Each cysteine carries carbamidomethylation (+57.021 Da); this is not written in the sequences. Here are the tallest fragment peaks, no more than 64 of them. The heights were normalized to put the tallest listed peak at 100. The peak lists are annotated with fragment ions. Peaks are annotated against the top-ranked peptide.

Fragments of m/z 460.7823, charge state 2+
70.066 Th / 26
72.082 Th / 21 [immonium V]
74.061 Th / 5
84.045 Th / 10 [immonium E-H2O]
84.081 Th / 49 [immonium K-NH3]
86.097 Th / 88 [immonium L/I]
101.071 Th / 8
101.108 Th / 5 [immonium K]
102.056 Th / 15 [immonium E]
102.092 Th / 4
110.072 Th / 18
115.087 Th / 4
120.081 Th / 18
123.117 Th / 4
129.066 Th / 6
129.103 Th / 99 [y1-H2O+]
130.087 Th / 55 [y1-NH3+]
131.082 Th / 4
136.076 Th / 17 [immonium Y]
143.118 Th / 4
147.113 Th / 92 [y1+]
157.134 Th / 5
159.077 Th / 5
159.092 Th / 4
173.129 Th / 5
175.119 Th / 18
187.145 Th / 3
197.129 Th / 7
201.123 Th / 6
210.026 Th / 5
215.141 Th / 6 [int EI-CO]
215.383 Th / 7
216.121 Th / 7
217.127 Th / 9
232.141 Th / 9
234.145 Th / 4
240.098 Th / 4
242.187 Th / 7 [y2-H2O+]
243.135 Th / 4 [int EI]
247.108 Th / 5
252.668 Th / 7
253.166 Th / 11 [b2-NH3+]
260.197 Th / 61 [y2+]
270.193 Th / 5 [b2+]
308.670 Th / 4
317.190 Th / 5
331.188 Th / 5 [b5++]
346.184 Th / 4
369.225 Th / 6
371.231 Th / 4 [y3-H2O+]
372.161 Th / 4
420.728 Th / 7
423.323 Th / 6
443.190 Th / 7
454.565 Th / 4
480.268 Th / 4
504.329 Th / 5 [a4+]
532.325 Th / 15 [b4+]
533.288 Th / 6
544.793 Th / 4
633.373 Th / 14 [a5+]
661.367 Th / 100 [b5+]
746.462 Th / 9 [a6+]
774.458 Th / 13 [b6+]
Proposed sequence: LRYVEIK (favoured, 80%)

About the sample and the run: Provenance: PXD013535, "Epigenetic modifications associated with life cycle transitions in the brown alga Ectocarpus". The sample was prepared from Ectocarpus siliculosus. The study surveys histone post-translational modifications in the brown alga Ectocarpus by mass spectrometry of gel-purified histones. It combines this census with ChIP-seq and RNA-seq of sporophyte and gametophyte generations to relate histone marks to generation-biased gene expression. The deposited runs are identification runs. The sample: strain: Ec32; material: histones from isolated nuclei; extract: acid-extracted histones, SDS-PAGE gel band, protease digest. The proteins were cleaved with trypsin. Acquisition details: instrument Q Exactive HF-X, fragmentation HCD.